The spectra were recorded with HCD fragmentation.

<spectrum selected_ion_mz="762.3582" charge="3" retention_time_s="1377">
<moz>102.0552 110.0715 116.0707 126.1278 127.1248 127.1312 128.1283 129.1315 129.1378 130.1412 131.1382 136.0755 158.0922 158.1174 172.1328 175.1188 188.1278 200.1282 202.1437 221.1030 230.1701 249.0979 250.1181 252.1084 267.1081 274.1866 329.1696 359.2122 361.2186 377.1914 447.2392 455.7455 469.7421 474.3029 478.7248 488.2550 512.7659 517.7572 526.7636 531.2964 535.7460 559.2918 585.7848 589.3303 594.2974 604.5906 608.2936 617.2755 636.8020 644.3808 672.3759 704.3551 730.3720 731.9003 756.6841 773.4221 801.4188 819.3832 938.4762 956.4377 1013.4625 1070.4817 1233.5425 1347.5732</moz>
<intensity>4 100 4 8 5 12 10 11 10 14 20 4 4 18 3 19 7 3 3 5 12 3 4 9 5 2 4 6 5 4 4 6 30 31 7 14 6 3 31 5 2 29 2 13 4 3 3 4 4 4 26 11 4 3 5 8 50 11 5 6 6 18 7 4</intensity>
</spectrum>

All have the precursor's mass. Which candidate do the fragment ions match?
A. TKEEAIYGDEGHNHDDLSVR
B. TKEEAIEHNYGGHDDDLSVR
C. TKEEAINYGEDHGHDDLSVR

Result: B, TKEEAIEHNYGGHDDDLSVR. Compare the matched b and y ions: 6 for A, 15 for B and 6 for C.

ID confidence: 0.90
Identified fragments:
102.0552 imm(E)
110.0715 imm(H)
136.0755 imm(Y)
158.0922 y1-NH3+
175.1188 y1+
249.0979 internal EH-H2O
252.1084 internal HN
267.1081 internal EH
274.1866 y2+
361.2186 y3+
474.3029 y4+
478.7248 y8++
535.7460 y10++
589.3303 y5+
617.2755 y11++
636.8020 b11++
704.3551 y6+
756.6841 precursor-NH3+++
819.3832 y7+
956.4377 y8+
1013.4625 y9+
1070.4817 y10+
1233.5425 y11+